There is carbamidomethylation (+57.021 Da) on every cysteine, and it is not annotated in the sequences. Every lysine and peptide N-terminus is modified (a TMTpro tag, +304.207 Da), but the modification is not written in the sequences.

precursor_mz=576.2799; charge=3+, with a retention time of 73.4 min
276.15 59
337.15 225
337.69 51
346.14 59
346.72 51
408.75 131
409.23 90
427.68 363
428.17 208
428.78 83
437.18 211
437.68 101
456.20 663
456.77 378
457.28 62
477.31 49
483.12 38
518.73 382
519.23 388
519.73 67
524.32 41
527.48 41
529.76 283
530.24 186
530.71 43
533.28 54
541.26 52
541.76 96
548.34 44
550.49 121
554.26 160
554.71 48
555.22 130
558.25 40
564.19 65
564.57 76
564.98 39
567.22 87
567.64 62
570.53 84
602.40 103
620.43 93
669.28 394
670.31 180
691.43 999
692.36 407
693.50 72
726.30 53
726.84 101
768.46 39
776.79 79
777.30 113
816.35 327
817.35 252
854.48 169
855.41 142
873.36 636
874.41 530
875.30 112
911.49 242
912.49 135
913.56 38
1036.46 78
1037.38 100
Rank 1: DLSAYGFDDYTR - 99%
Modified residues: only the fixed ones; Elemental formula: C71[13C]7H112N16[15N]2O26; Mass error: +0.5 ppm; Explained intensity: 55%; Bonds covered: 9 of 11; Residues whose order the peaks leave open: D1-L2, D9-Y10
Ions assigned:
* 691.43 = b4
* 456.20 = b6^2
* 873.36 = y7
* 692.36 = b4 isotope
* 669.28 = y5
* 518.73 = y8^2
* 816.35 = y6
* 529.76 = b7^2
* 911.49 = b6
* 437.18 = y7^2
* 670.31 = y5 isotope
* 854.48 = b5
* 554.26 = y4
* 912.49 = b6 isotope
* 408.75 = y6^2
* 777.30 = b11^2
* 602.40 = b3-18
* 620.43 = b3
* 570.53 = parent-18^3
* 1036.46 = y8
* 276.15 = y2
* 533.28 = b2
* 726.30 = b10^2

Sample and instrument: Origin (species): Streptomyces formicae. Sample details: material: whole-cell biomass; medium: SFM agar; time: 5 days growth. For digestion, trypsin was used. The fragmentation method was CID, and the measurements were made on Orbitrap Eclipse. Expect fragment mass errors of up to 0.5 m/z.